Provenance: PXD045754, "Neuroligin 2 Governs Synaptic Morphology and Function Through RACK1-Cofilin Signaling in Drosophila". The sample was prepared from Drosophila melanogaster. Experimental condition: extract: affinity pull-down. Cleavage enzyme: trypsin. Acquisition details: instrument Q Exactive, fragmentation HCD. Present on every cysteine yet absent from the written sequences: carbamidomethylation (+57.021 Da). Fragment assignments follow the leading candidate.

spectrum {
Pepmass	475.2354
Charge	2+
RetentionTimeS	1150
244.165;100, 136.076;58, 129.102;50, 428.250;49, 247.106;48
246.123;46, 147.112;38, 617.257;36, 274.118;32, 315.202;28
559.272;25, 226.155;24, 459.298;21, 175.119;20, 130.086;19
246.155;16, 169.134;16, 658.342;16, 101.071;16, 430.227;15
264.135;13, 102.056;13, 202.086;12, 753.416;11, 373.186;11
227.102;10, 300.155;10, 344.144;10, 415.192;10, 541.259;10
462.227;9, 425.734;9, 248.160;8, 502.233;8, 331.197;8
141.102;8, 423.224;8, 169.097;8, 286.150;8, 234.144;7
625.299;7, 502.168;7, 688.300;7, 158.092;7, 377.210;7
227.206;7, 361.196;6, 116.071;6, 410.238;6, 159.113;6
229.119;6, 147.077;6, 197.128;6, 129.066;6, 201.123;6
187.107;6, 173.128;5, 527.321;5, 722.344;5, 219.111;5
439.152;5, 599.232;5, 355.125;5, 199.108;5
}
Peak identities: y1 = 147.112, y2 = 244.165, y3 = 315.202, y4 = 430.227, y5 = 559.272, y6 = 658.342, y1-18 = 129.102, y1-17 = 130.086, y2-18 = 226.155, y5-18 = 541.259, b2-18 = 274.118, b3-18 = 373.186, b4-18 = 502.233, b5-18 = 617.257, a1 = 101.071, a2 = 264.135, int AP-28 = 141.102, int AP = 169.097, int VE-28 = 201.123, int VE = 229.119, int VED = 344.144, immonium E = 102.056, immonium Y = 136.076
Peptide candidates:
1) QYVEDAPK [0.99]
Elemental formula: C42H64N10O15; Precursor error: +1.0 ppm; Matched intensity: 54%; Bond coverage: 6 of 7; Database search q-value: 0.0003; Stretches of unproven order: Q1-Y2
Further peaks fit a co-eluting peptide: VPPEVPPSK [z=2] - b2 = 197.128, y2 = 234.144, y3 = 331.197, b4 = 423.224, y4 = 428.250, y5 = 527.321, y7 = 753.416